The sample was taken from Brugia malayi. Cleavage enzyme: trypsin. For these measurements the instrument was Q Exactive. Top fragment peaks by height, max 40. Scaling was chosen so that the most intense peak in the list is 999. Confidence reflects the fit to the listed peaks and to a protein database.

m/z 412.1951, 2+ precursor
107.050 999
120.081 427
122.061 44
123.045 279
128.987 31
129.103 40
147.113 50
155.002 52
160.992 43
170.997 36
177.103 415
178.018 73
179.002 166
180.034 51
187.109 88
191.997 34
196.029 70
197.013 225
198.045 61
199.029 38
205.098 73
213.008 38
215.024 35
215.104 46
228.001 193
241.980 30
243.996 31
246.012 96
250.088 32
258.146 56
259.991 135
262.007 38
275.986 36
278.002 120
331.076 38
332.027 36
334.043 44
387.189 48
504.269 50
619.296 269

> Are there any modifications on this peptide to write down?
None to report.

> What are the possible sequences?
GFDVEEK (95%)

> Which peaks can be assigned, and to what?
{"Imm-F": 120.081, "y1-H2O": 129.103, "y1": 147.113, "a2": 177.103, "b2": 205.098, "y2-H2O": 258.146, "y3-H2O": 387.189, "y4": 504.269, "y5": 619.296}

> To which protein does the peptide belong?
Calponin-homology (CH) domain-containing protein (Bm7639, A0A4E9FH07), residues 3511 to 3517 (other genes whose proteins hold it: 1).

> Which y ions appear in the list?
y1, y4 and y5.

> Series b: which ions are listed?
b2.

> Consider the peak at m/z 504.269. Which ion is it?
At m/z 504.269: y4, corresponding to the last 4 residues (VEEK), charge 1+.